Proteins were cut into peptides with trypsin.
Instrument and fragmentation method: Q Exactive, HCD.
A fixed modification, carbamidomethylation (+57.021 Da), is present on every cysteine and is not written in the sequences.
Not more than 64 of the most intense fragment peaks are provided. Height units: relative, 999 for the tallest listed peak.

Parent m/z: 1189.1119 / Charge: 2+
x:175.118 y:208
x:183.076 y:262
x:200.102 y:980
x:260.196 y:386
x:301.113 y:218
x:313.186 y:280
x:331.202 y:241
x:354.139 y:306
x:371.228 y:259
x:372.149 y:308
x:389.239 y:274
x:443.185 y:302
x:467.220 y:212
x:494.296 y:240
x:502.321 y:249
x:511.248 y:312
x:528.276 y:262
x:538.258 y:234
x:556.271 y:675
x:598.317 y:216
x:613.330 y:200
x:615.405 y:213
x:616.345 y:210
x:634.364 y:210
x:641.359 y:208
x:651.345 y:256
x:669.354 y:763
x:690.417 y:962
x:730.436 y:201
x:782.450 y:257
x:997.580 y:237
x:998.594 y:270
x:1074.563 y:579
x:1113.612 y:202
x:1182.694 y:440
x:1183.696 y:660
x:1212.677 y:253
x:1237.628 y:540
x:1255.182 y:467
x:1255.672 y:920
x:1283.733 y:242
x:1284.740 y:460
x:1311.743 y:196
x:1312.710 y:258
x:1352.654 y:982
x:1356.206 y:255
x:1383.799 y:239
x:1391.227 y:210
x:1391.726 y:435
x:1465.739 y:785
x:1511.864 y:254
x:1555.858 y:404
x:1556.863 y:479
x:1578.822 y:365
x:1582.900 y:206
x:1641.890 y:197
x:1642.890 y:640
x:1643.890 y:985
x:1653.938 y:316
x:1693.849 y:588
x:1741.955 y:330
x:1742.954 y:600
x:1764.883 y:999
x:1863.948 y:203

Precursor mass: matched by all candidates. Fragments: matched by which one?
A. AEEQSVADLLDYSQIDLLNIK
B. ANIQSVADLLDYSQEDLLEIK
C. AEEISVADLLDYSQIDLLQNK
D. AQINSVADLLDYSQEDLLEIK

D
Compare the matched b and y ions: 1 for A, 14 for B, 0 for C and 16 for D.

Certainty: very high, 99%
Assigned peaks: 1764.88 (y15), 1352.65 (y11), 200.10 (b2), 1465.74 (y12), 1693.85 (y14), 1074.56 (y9), 1237.63 (y10), 260.20 (y2), 1578.82 (y13), 313.19 (b3), 389.24 (y3), 183.08 (b2-NH3), 371.23 (y3-H2O), 502.32 (y4), 615.41 (y5), 1863.95 (y16), 730.44 (y6), 613.33 (b6)